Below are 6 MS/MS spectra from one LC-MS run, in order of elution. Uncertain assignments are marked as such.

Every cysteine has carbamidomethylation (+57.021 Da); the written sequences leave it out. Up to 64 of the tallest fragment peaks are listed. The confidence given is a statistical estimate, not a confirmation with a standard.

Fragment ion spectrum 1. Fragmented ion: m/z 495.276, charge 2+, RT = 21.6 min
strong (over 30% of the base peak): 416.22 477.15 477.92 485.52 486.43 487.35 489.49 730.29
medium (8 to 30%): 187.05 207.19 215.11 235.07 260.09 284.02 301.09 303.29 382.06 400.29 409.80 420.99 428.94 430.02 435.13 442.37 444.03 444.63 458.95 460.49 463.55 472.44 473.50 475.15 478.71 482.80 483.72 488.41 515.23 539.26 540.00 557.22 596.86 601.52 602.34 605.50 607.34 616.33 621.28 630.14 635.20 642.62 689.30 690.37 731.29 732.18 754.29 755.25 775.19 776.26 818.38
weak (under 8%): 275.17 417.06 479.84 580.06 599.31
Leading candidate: MKNELNIK
ID confidence: 55%
Other candidates: another sequence or form (confidence 45%)
Measured neutral mass: 988.537 Da
Fragment matches:
- 260.09: b2 or y2
- 486.43: precursor-H2O(2+)
- 616.33: y5 or b5
- 730.29: y6 or b6

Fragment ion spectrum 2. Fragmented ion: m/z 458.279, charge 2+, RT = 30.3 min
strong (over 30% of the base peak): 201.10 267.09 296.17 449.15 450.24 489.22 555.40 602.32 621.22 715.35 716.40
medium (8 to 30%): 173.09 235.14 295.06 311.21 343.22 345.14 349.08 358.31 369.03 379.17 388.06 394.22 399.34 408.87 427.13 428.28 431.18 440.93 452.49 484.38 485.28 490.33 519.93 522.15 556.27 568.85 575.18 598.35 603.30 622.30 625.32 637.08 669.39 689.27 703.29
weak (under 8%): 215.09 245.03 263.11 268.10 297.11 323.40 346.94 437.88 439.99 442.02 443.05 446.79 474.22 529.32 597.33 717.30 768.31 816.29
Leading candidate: VTLITPSGK
ID confidence: 85%
Other candidates: another sequence or form (confidence 15%)
Modified residues: none; Calculated mass: 914.5437 Da; Measured neutral mass: 914.543 Da
Fragment matches:
- 173.09: a2
- 201.10: b2
- 245.03: y5(2+)
- 296.17: b3-H2O
- 358.31: y7(2+)
- 388.06: y4
- 408.87: y8(2+)
- 427.13: b4
- 449.15: precursor-H2O(2+)
- 489.22: y5
- 490.33: y5 13C
- 597.33: a6
- 602.32: y6
- 603.30: y6 13C
- 625.32: b6
- 715.35: y7
- 716.40: y7 13C

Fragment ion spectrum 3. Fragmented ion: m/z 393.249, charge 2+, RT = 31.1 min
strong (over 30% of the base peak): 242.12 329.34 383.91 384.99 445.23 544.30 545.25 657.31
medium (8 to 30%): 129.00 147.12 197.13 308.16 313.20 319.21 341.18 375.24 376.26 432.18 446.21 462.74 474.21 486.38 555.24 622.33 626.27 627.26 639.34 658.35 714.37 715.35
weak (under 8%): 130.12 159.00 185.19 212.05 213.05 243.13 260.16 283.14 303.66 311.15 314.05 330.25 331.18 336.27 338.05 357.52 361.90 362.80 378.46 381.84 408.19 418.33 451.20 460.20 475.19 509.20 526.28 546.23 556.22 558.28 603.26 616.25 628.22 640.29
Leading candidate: AGLVNALK
ID confidence: 95%
Modified residues: none; Calculated mass: 784.4807 Da; Measured neutral mass: 784.483 Da
Fragment matches:
- 129.00: b2
- 147.12: y1
- 242.12: b3
- 260.16: y2
- 313.20: y3-H2O or a4
- 329.34: y6(2+)
- 331.18: y3
- 341.18: b4
- 383.91: precursor-H2O(2+)
- 445.23: y4
- 446.21: y4 13C
- 509.20: b6-NH3
- 526.28: b6
- 544.30: y5
- 545.25: y5 13C
- 622.33: b7-NH3
- 639.34: b7
- 657.31: y6
- 658.35: y6 13C
- 714.37: y7
- 715.35: y7 13C

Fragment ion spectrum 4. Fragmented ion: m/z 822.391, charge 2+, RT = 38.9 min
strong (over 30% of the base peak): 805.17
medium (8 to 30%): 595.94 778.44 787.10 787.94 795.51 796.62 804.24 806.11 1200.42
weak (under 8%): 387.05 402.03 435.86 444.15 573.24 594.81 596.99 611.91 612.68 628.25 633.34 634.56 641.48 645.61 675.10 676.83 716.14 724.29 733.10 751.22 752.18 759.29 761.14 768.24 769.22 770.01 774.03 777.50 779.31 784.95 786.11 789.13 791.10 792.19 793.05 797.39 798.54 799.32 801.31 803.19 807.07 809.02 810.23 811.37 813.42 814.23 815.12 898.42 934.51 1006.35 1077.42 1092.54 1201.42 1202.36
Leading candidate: unassigned
Measured neutral mass: 1642.767 Da

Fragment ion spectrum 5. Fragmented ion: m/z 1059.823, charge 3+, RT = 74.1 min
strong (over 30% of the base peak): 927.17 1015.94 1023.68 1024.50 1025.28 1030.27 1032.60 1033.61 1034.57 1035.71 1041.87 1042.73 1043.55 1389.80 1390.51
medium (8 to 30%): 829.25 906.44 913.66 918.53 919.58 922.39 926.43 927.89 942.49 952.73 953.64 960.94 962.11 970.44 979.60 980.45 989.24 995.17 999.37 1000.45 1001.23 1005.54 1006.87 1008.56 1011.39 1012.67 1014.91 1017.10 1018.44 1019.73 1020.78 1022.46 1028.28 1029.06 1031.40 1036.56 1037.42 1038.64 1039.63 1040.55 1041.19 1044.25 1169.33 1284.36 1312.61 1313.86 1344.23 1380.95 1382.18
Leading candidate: unknown
Measured neutral mass: 3176.447 Da

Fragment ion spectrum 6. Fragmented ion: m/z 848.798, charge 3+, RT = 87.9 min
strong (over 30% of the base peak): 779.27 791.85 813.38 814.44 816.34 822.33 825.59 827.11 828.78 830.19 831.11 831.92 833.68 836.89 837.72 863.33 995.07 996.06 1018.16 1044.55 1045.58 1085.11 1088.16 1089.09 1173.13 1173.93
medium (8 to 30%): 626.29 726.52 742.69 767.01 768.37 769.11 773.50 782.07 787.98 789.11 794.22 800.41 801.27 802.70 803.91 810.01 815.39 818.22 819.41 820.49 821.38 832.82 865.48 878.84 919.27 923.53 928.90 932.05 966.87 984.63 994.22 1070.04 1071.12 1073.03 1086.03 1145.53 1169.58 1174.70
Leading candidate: unknown
Measured neutral mass: 2543.372 Da

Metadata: Proteolysis: trypsin. Fragmentation: CID. Expect fragment mass errors of up to 0.5 m/z.